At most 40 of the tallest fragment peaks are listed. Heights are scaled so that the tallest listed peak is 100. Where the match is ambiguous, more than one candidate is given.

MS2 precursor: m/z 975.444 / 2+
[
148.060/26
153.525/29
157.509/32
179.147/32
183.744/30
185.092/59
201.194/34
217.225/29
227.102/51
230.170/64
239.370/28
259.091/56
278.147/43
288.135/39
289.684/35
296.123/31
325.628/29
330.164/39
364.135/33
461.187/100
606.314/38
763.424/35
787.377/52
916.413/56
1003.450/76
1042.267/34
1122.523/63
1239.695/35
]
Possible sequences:
- [TMT6plex]-EGEGGQESFPELPSEE (90%)
Formula: C80[13C]4H125N18[15N]O34 | Calculated monoisotopic mass: 1948.8741 Da | Intensity explained: 38% | Bonds covered: 6 of 15 | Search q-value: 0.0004 | From protein: Protein Niban 1 (NIBAN1, Q9BZQ8) | Protein's organism: Homo sapiens | Measured neutral mass: 1948.873 Da | Order taken from the database: E1-Q6, F9-L12, S14-E15
What each peak is:
y1	148.060
intact tag	230.170
y2-H2O	259.091
y3	364.135
y4	461.187
b6	787.377
b7	916.413
b8	1003.450

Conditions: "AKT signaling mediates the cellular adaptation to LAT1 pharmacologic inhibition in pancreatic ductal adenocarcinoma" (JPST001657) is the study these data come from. Biological source: Homo sapiens. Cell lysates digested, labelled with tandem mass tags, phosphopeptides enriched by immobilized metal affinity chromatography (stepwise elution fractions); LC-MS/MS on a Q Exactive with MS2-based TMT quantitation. Experimental condition: strain: MIA PaCa-2; material: cells. The digesting enzyme was trypsin. Measured on Q Exactive.